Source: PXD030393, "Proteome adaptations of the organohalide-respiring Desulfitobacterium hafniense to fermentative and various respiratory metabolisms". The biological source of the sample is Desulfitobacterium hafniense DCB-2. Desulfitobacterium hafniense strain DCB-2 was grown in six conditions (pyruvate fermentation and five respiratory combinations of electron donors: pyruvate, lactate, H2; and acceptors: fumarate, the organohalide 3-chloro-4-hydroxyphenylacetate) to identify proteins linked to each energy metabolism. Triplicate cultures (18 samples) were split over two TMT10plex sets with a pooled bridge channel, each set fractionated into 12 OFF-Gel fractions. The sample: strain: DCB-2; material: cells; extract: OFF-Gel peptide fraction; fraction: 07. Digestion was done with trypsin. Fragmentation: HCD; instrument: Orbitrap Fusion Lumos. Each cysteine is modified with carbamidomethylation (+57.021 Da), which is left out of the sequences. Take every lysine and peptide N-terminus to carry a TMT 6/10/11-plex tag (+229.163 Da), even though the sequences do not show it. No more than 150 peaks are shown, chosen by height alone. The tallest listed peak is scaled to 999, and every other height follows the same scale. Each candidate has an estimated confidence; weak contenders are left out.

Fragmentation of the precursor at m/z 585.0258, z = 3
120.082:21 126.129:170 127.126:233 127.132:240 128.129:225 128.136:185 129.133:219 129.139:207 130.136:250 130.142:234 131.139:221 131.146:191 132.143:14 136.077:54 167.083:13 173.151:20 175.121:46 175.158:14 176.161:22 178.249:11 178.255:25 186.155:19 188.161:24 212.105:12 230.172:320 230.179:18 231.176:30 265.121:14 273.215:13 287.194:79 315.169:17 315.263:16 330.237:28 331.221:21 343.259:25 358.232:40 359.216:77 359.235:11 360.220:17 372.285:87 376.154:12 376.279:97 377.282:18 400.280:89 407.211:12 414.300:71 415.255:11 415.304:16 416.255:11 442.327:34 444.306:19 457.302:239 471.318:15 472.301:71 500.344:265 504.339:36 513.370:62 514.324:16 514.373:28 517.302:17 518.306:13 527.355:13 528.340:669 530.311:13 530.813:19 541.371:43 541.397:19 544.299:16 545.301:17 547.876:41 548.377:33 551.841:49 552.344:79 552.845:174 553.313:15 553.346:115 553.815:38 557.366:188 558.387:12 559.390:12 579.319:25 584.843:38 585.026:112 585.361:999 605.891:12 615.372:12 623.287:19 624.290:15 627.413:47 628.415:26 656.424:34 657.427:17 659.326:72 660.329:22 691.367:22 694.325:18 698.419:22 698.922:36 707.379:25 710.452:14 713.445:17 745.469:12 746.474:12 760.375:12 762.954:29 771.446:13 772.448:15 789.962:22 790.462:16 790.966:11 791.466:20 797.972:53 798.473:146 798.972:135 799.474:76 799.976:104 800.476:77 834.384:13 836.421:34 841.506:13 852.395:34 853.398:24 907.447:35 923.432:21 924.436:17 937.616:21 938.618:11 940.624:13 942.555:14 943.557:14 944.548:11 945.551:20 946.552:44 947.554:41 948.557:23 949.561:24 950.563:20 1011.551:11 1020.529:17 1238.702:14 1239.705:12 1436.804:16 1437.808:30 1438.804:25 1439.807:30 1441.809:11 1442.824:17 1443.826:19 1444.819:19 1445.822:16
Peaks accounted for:
imm. F: 120.082
reporter: 126.129
reporter: 127.126
reporter: 127.132
reporter: 128.129
reporter: 128.136
reporter: 129.133
reporter: 129.139
reporter: 130.136
reporter: 130.142
reporter: 131.139
reporter: 131.146
reporter isotope: 132.143
cleaved tag: 230.172
cleaved tag isotope: 231.176
a1: 330.237
b1: 358.232
b1 isotope: 359.235
y1: 376.279
y1 isotope: 377.282
b2: 415.255
b3: 544.299
y5++: 547.876
y5++ isotope: 548.377
prec+++: 585.026
b4: 659.326
b4 isotope: 660.329
y8++: 698.419
y8++ isotope: 698.922
b5: 760.375
b6: 907.447
b7: 1020.529
Potential peptides:
1. QGEDTFLKK - 0.90
Error: +9.4 ppm; Backbone bonds with an ion: 8 of 8; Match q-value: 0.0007; Protein: Propeptide PepSY amd peptidase M4 (Dhaf_1316, B8G254); Position in protein: 510-518; Organism: Desulfitobacterium hafniense; Observed mass: 1752.056 Da; Residues the ladder does not order: none